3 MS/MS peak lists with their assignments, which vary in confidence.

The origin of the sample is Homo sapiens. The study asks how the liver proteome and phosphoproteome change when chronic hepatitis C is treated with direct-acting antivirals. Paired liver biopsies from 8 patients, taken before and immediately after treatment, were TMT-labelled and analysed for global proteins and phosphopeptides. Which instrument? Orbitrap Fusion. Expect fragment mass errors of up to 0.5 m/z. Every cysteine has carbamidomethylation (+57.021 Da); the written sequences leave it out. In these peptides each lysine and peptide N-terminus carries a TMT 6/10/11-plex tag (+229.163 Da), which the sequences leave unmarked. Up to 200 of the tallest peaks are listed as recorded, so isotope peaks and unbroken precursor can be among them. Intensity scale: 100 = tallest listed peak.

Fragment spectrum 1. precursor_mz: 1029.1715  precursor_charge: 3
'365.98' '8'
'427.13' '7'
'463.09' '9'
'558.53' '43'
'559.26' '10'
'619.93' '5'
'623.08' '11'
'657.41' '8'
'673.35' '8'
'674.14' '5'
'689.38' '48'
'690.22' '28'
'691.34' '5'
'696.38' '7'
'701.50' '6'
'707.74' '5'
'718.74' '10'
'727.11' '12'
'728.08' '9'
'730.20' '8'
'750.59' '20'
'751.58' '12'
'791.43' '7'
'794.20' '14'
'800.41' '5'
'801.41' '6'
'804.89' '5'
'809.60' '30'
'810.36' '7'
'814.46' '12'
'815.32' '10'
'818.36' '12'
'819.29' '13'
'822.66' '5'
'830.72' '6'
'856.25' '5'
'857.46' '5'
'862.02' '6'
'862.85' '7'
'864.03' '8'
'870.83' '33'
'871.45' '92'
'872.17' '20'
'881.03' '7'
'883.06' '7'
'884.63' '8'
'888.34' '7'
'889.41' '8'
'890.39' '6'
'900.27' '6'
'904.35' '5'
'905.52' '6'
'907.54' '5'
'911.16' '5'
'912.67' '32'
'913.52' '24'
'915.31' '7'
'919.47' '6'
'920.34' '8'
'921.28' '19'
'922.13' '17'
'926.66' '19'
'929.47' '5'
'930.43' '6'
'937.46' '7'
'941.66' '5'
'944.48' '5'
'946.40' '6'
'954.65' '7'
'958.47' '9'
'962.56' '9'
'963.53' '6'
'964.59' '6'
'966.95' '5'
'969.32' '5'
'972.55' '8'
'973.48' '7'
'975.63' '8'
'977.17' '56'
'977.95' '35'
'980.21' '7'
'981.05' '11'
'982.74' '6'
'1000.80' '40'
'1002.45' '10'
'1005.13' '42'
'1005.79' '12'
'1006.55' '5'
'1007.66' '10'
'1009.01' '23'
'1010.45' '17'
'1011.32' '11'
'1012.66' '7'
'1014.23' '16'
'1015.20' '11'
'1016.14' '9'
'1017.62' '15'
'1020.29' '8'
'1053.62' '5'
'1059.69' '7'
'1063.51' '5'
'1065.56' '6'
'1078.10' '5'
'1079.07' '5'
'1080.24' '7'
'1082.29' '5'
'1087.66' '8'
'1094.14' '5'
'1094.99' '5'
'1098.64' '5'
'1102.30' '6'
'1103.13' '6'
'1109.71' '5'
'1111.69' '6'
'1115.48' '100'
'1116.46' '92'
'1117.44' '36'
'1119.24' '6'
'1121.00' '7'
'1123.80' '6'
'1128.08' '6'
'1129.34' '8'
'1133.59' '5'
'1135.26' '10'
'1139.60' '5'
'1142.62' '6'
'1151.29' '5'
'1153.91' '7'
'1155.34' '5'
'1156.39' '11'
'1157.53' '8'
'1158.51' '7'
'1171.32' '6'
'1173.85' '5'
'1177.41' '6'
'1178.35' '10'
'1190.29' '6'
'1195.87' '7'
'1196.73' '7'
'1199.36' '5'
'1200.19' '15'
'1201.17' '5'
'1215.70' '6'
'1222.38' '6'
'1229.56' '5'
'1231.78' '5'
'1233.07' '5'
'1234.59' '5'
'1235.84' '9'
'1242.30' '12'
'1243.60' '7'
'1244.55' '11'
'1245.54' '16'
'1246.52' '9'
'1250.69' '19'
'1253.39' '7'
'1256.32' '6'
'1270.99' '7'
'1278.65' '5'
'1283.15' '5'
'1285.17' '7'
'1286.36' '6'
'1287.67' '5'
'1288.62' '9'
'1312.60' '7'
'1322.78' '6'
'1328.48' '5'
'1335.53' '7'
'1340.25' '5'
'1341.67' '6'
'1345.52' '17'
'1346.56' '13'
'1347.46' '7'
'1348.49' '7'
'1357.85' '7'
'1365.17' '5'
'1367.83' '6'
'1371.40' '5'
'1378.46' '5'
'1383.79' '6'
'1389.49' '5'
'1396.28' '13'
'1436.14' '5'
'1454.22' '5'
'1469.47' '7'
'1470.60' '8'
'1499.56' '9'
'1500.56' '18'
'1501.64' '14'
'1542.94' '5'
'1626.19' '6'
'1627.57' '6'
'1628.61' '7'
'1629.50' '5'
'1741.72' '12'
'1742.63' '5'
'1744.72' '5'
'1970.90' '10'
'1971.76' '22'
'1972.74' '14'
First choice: QGSS(ph)LNLFEDVQITEPEAEPESK (prob. 60%); else QGS(ph)SLNLFEDVQITEPEAEPESK (prob. 35%)
The doubt is over which residue is modified.
Labelled peaks (best match): {"463.09": "y2", "689.38": "y4", "818.36": "y5", "889.41": "y6", "1115.48": "y8", "558.53": "y8²⁺", "1244.55": "y9", "1345.52": "y10", "673.35": "y10²⁺", "730.20": "y11²⁺", "794.20": "y12²⁺", "1156.39": "b8", "1499.56": "b11", "750.59": "b11²⁺", "1627.57": "b12", "814.46": "b12²⁺", "870.83": "b13²⁺", "921.28": "b14²⁺", "1970.90": "b15", "1200.19": "y19-H2O²⁺", "912.67": "b14-H2O²⁺", "977.17": "b15-H2O²⁺", "690.22": "y4 iso1", "1157.53": "b8 iso1", "1346.56": "y10 iso1", "1628.61": "b12 iso1"}

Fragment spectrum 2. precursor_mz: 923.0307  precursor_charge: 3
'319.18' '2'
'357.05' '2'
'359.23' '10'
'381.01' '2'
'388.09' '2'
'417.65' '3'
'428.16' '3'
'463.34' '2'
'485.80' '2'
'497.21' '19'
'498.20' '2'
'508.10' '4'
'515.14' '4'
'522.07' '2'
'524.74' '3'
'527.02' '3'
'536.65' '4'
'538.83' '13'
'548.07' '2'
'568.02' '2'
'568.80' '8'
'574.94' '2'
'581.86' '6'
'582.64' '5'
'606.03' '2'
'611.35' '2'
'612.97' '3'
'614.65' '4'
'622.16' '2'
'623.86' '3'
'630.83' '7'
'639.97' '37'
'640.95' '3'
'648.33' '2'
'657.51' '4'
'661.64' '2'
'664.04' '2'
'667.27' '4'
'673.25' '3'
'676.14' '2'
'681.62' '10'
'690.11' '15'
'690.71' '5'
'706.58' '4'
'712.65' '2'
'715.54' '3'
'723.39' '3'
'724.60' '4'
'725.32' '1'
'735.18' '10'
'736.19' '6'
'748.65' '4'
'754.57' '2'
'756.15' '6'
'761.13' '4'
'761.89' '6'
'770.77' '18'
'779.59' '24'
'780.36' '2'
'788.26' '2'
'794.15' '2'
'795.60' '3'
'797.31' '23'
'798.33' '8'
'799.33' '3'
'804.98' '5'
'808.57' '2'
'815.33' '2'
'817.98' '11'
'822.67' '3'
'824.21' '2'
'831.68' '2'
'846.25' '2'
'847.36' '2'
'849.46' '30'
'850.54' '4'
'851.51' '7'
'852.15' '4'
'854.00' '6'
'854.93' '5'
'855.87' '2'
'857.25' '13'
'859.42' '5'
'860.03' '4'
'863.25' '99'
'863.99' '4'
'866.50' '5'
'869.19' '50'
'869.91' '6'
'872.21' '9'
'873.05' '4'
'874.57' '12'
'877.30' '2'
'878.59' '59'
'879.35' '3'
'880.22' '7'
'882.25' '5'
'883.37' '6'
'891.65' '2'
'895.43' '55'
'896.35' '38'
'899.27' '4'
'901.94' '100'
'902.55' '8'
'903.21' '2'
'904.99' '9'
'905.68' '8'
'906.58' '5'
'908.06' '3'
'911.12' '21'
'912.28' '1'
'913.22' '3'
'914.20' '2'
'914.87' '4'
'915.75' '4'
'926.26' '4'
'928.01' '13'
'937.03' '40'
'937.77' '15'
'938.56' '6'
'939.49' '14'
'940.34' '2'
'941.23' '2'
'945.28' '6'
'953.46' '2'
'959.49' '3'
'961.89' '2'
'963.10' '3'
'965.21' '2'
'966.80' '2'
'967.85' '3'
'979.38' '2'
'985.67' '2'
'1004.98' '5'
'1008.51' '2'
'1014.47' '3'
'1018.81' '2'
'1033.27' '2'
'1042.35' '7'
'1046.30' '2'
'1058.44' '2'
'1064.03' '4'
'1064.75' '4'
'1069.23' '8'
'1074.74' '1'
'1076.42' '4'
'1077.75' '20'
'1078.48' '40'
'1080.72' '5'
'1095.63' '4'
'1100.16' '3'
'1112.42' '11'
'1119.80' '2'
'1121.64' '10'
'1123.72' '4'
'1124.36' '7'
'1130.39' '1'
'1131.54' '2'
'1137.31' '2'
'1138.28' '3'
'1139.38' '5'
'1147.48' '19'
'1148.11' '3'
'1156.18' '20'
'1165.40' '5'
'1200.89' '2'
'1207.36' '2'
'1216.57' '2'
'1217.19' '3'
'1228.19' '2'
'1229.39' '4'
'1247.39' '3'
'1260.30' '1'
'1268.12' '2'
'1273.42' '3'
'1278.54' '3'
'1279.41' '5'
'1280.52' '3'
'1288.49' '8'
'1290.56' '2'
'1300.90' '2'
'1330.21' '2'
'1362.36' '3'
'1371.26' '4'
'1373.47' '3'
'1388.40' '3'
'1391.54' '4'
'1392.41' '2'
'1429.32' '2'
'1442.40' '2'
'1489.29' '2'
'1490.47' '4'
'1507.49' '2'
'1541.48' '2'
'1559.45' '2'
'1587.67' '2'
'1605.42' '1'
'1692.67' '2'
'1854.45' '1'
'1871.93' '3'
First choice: ECSEFGHSDTCWM(ox)PGQSS(ph)PSR (prob. 65%); else ECSEFGHSDTCWM(ox)PGQSSPS(ph)R (prob. 20%); else ECSEFGHSDTCWM(ox)PGQS(ph)SPSR (prob. 10%)
The doubt is over which residue is modified.
Labelled peaks (best match): {"895.43": "y8", "1042.35": "y9", "735.18": "b4", "882.25": "b5", "939.49": "b6", "1076.42": "b7", "538.83": "b7²⁺", "1278.54": "b9", "639.97": "b9²⁺", "690.11": "b10²⁺", "770.77": "b11²⁺", "863.25": "b12²⁺", "937.03": "b13²⁺", "1077.75": "b16²⁺", "1121.64": "b17²⁺", "428.16": "y4-H3PO4", "1290.56": "y11-H3PO4", "1391.54": "y12-H3PO4", "681.62": "b10-H2O²⁺", "928.01": "b13-H2O²⁺", "1112.42": "b17-H2O²⁺", "359.23": "y3 or b1", "797.31": "y8-H3PO4 or y14-H3PO4²⁺", "1156.18": "b18-H3PO4²⁺ or y20-H3PO4²⁺", "736.19": "b4 iso1", "896.35": "y8 iso1", "940.34": "b6 iso1", "1392.41": "y12-H3PO4 iso1"}

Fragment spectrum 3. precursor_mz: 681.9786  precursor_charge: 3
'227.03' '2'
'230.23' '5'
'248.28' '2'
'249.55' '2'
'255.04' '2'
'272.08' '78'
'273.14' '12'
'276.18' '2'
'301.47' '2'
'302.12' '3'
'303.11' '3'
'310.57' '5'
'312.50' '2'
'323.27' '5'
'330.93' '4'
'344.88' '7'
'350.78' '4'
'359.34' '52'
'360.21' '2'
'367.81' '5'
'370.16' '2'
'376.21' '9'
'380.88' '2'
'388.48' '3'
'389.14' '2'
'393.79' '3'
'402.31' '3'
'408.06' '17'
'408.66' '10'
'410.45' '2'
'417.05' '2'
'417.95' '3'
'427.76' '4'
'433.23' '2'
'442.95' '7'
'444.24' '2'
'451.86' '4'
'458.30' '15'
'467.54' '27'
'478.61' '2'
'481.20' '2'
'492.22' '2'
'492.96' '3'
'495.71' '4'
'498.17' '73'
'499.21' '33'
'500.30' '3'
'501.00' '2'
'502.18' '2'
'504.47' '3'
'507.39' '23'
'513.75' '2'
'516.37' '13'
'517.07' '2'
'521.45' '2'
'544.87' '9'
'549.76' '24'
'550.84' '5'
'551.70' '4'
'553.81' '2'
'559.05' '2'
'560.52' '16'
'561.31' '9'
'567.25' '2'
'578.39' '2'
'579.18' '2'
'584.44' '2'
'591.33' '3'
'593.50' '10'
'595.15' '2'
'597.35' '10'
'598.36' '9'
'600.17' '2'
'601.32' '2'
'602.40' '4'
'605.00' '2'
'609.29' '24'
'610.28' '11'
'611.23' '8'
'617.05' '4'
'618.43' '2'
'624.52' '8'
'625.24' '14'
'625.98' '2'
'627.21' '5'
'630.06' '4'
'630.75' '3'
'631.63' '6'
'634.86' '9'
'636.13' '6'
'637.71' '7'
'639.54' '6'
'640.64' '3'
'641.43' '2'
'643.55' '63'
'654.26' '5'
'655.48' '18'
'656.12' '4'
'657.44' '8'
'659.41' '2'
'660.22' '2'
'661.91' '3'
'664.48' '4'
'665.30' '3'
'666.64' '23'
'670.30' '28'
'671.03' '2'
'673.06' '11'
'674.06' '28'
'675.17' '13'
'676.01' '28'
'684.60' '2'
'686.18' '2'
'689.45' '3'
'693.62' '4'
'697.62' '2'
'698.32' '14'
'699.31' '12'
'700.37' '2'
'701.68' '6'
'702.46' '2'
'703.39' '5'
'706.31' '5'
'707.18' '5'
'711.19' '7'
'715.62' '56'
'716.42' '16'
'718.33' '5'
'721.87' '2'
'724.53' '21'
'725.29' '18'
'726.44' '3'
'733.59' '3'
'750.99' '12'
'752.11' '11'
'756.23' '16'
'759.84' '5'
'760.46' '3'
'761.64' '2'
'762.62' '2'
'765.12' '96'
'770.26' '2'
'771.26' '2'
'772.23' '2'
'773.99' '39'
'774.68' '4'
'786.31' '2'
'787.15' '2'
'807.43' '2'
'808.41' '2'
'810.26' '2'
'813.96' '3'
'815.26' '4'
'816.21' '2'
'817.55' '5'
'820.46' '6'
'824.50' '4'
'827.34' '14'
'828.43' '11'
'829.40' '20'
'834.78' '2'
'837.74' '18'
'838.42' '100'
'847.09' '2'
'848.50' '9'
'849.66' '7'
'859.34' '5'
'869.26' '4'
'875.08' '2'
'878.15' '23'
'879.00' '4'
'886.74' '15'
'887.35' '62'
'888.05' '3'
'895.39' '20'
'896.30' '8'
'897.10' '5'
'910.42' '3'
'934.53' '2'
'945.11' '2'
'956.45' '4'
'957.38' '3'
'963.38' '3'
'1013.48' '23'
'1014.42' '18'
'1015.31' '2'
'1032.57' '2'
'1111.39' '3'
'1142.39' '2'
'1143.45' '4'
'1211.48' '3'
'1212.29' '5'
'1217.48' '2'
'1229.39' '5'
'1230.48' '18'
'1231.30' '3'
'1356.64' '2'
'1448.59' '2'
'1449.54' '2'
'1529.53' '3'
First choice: RFS(ph)DSEGEETVPEPR (prob. 85%); else RFSDS(ph)EGEETVPEPR (prob. 10%)
The doubt is over which residue is modified.
Labelled peaks (best match): {"272.08": "y2", "498.17": "y4", "597.35": "y5", "698.32": "y6", "827.34": "y7", "956.45": "y8", "1013.48": "y9", "507.39": "y9²⁺", "1142.39": "y10", "673.06": "y12²⁺", "756.23": "y13²⁺", "815.26": "b4", "408.06": "b4²⁺", "544.87": "b7²⁺", "1217.48": "b8", "609.29": "b8²⁺", "674.06": "b9²⁺", "724.53": "b10²⁺", "773.99": "b11²⁺", "887.35": "b13²⁺", "359.34": "b4-H3PO4²⁺", "467.54": "b6-H3PO4²⁺", "495.71": "b7-H3PO4²⁺", "560.52": "b8-H3PO4²⁺", "1448.59": "b11-H3PO4", "837.74": "b13-H3PO4²⁺", "516.37": "b6²⁺ or b2-NH3", "715.62": "b10-H2O²⁺ or b10-NH3²⁺", "765.12": "b11-H2O²⁺ or b11-NH3²⁺", "676.01": "p-H2O³⁺", "499.21": "y4 iso1", "816.21": "b4 iso1", "957.38": "y8 iso1", "1014.42": "y9 iso1", "1449.54": "b11-H3PO4 iso1"}